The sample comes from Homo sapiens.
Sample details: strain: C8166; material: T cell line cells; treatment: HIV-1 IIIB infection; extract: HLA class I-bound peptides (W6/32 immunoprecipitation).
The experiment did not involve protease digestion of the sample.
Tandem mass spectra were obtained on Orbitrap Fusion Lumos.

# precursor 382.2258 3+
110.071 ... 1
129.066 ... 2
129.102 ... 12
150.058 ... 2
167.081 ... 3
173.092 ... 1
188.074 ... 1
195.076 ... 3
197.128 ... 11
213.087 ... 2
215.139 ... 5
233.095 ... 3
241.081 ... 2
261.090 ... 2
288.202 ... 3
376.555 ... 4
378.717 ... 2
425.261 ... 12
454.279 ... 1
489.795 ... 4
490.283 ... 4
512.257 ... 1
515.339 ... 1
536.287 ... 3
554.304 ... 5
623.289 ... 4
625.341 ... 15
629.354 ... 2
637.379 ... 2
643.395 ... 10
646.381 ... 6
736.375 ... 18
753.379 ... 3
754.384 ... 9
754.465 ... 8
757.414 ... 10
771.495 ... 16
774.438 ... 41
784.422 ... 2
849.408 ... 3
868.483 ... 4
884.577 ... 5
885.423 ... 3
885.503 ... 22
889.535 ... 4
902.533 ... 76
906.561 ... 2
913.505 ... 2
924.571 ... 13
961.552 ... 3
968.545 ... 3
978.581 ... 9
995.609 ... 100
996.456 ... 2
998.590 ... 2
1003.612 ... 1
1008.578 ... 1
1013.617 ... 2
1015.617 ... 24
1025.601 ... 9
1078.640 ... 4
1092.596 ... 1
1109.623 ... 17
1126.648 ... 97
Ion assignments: {"y1 +M": 150.058, "y4 +LRA": 490.283, "y5 +R": 646.381, "y6 +Q": 774.438, "y7 +K": 902.533, "y8 +L": 1015.617, "b7": 924.571, "b8 +A": 995.609, "y5-NH3": 629.354, "y6-NH3": 757.414, "y7-NH3": 885.503, "y8-NH3": 998.590, "b5-H2O": 637.379, "b7-H2O": 906.561, "b7-NH3²⁺": 454.279, "b8-NH3": 978.581, "b8-NH3²⁺": 489.795, "a2": 215.139}
First choice: ELKQRLRAM, 0.99
Mods: none
Formula: C48H89N17O13S
Protein match: 5-formyltetrahydrofolate cyclo-ligase (MTHFS, P49914)
Location: 16-24
Organism: Homo sapiens
Neutral mass: 1143.656 Da
Residues the ladder does not order: L6-R7
Probably mixed in: EEMEAEHRL (3+, m/z 381.84): y2 288.202, y3 425.261, y4 554.304, y5 625.341, y6 754.384, y7 885.423